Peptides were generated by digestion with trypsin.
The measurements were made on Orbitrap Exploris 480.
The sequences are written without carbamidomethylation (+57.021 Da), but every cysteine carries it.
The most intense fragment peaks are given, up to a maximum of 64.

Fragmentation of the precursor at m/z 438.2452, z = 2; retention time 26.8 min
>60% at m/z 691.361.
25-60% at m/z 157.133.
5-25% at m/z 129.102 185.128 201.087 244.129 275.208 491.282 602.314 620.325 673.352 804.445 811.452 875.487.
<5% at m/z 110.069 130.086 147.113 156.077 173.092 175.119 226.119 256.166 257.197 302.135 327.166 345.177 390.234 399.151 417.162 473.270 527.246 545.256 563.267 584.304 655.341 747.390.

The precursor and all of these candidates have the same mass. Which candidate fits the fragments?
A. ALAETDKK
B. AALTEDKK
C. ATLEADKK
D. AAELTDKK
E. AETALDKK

Pick A, ALAETDKK.

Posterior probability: 99%
Peak annotations: 691.361 y6, 157.133 a2, 185.128 b2, 620.325 y5, 129.102 y1-H2O, 275.208 y2, 491.282 y4, 804.445 y7, 673.352 y6-H2O, 875.487 prec, 201.087 int(AE), 602.314 y5-H2O, 244.129 int(DK), 147.113 y1, 417.162 int(AETD), 345.177 int(TDK), 390.234 y3, 173.092 int(AE-CO), 327.166 int(TDK-H2O), 256.166 b3, 130.086 y1-NH3, 257.197 y2-H2O, 473.270 y4-H2O, 302.135 int(AET)